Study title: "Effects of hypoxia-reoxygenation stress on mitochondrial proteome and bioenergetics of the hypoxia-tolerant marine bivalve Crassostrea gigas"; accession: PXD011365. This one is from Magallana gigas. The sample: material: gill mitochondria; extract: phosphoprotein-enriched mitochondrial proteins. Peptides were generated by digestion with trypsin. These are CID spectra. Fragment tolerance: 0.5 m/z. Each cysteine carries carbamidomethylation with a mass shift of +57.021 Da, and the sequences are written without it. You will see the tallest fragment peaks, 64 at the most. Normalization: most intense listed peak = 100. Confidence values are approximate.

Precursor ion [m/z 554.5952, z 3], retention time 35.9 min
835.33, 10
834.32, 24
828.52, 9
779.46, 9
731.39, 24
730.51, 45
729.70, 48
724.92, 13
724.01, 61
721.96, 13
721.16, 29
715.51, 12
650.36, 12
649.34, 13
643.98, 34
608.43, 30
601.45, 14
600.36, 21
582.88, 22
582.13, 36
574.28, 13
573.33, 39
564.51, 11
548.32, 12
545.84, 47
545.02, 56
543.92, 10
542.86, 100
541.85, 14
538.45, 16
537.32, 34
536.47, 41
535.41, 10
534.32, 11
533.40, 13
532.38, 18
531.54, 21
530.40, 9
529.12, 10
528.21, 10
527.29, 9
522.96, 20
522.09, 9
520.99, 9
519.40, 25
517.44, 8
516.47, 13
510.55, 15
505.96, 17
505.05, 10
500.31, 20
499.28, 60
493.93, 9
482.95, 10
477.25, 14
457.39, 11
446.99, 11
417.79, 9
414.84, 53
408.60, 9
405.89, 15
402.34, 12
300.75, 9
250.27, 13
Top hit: NTCAGDKSPMTPGGLR
Estimated confidence: 0.99
Monoisotopic mass: 1660.7661 Da
Matched intensity: 28%
Cleavages seen: 7 of 15
Measured neutral mass: 1660.764 Da
Stretches of unproven order: N1-T2, G5-S8, P9-M10, G13-R16
Peak annotations: 402.34 y4, 499.28 y5, 600.36 y6, 828.52 y8, 414.84 y8^2, 608.43 y12^2, 643.98 y13^2, 724.01 y14^2, 834.32 b8, 417.79 b8^2, 582.13 b11^2, 500.31 y5 isotope, 835.33 b8 isotope